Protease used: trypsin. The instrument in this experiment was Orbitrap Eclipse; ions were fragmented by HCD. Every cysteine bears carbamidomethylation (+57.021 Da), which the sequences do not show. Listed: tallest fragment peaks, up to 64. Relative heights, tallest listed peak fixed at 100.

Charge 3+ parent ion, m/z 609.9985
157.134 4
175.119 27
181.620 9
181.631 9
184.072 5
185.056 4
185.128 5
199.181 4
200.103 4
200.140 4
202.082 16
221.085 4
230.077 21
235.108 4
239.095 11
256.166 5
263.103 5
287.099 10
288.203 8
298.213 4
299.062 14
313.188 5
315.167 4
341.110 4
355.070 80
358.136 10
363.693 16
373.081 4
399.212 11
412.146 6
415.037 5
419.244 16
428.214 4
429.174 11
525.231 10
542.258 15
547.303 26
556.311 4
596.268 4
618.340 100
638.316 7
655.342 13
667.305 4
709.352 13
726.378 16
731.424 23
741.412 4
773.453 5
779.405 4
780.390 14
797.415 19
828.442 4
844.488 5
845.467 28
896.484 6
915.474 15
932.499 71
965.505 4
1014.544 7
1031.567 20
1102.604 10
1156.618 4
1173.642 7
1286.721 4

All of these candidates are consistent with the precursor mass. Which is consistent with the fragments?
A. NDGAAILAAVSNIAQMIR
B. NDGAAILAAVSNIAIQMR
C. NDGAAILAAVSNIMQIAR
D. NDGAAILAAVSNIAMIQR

Answer: A (NDGAAILAAVSNIAQMIR).

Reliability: 0.99
Peaks accounted for: internal AI-CO at 157.134 | y1+ at 175.119 | internal AI at 185.128 | internal AQ at 200.103 | a2+ at 202.082 | b2+ at 230.077 | internal AAI at 256.166 | b3+ at 287.099 | y2+ at 288.203 | internal AIL at 298.213 | internal IAQ at 313.188 | internal SNI at 315.167 | b4-NH3+ at 341.110 | b4+ at 358.136 | b5-NH3+ at 412.146 | y3+ at 419.244 | b5+ at 429.174 | b6-NH3+ at 525.231 | b6+ at 542.258 | y4+ at 547.303 | y5+ at 618.340 | b7-NH3+ at 638.316 | b7+ at 655.342 | b8-NH3+ at 709.352 | b8+ at 726.378 | y6+ at 731.424 | b9-H2O+ at 779.405 | b9-NH3+ at 780.390 | b9+ at 797.415 | y7-NH3+ at 828.442 | y7+ at 845.467 | b10+ at 896.484 | y8-NH3+ at 915.474 | y8+ at 932.499 | b11-H2O+ at 965.505 | y9-NH3+ at 1014.544 | y9+ at 1031.567 | y10+ at 1102.604 | y11-NH3+ at 1156.618 | y11+ at 1173.642 | y12+ at 1286.721